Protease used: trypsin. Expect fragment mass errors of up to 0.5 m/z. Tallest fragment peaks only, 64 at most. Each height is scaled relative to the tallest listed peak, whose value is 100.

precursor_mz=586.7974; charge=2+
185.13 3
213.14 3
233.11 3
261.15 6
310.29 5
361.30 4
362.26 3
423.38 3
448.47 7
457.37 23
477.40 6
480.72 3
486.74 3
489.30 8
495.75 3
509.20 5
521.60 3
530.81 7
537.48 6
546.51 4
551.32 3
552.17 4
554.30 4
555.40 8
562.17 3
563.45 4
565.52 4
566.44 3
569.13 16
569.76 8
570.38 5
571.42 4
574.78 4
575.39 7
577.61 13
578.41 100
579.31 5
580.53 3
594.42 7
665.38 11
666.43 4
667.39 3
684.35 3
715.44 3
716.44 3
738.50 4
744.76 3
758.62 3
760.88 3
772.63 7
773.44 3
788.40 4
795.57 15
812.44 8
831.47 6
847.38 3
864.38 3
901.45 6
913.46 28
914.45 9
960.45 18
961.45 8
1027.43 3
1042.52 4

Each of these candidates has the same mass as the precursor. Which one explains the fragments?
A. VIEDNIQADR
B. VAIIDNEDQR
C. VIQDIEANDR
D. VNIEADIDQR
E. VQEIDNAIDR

A

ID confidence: very high
Assigned peaks: y3 = 361.30, y4 = 489.30, y7 = 831.47, y8 = 960.45, y8^2 = 480.72, b2 = 213.14, b4 = 457.37, b6 = 684.35, b7 = 812.44, b5-17 = 554.30, b7-17 = 795.57, a2 = 185.13, parent-18^2 = 577.61, y8 isotope = 961.45